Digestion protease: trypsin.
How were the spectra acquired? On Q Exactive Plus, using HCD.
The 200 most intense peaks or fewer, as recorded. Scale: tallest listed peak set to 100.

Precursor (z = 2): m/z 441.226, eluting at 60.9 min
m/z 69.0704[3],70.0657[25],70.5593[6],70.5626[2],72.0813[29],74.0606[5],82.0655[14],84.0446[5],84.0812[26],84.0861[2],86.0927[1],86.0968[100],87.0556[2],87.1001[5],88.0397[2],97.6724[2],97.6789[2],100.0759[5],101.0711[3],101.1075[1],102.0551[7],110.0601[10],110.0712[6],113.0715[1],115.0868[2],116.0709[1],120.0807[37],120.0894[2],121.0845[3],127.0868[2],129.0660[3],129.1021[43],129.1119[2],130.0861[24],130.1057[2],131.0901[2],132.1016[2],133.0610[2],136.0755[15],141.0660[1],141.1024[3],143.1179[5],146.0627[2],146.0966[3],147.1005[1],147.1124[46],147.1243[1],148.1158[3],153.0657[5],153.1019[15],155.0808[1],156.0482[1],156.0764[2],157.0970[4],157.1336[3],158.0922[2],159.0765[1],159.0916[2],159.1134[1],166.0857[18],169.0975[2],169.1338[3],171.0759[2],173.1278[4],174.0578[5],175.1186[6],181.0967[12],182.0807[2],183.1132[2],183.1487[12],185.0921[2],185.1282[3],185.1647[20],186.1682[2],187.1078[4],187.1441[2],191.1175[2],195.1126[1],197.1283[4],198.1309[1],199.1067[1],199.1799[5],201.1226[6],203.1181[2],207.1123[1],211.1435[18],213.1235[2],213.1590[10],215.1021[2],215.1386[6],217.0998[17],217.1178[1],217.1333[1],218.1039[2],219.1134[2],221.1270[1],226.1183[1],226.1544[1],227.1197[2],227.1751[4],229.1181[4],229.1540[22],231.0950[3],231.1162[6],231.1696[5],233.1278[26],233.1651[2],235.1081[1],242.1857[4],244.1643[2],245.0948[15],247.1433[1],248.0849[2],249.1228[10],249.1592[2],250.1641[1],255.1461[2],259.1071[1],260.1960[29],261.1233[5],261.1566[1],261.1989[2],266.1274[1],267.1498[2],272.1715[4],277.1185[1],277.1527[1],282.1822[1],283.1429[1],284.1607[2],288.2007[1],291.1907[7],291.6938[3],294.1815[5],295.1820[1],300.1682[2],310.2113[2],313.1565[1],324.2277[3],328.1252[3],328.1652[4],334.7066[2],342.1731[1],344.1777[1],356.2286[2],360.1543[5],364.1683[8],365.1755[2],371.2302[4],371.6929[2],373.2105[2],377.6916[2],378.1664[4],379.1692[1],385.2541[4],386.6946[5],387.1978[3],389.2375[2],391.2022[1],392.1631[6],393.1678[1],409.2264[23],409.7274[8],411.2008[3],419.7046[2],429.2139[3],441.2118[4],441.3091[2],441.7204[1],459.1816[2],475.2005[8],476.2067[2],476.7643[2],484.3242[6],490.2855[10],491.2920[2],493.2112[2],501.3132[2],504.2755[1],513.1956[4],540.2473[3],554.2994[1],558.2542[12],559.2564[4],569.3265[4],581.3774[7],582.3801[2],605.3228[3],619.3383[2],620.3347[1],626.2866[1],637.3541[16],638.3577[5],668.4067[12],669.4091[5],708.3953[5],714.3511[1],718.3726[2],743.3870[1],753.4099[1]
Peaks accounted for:
y1 +K 147.1124
y2 +I 260.1960
y3 +E 389.2375
y4 +T 490.2855
y5 +F 637.3541
y6 +A 708.3953
b1 +[Delta:H(2)C(2)]-M[Oxidation] 174.0578
b2 +A 245.0948
b3 +F 392.1631
b4 +T 493.2112
y1-H2O 129.1021
y1-NH3 130.0861
y2-H2O 242.1857
y3-H2O 371.2302
y5-H2O 619.3383
b2-CH4SO 181.0967
b3-CH4SO 328.1652
b4-CH4SO 429.2139
b4-H2O 475.2005
b5-CH4SO 558.2542
a1 146.0627
a2 217.0998
a3 364.1683
parent-CH4SO 2+ 409.2264
internal-TEI 344.1777
internal-FTE-H2O 360.1543
internal-FTE 378.1664
Imm-T 74.0606
Imm-E-H2O 84.0446
Imm-K-NH3 84.0812
Imm-L/I 86.0968
Imm-K 101.1075
Imm-E 102.0551
Imm-F 120.0807
Imm-L/I isotope 87.1001
Imm-F isotope 121.0845
y1-H2O isotope 130.1057
y1-NH3 isotope 131.0901
y1 isotope 148.1158
a2 isotope 218.1039
y2 isotope 261.1989
a3 isotope 365.1755
internal-FTE isotope 379.1692
b3 isotope 393.1678
parent-CH4SO 2+ isotope 409.7274
b4-H2O isotope 476.2067
y4 isotope 491.2920
b5-CH4SO isotope 559.2564
y5 isotope 638.3577
Ranking:
* [Delta:H(2)C(2)]-M[Oxidation]AFTEIK, probability 90%
Modifications: an acetaldehyde adduct on the N-terminus and oxidation on M1 | Theoretical neutral mass: 880.4364 Da | Explained intensity: 48% | Bond coverage: 6 of 6 | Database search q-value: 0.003 | Measured neutral mass: 880.437 Da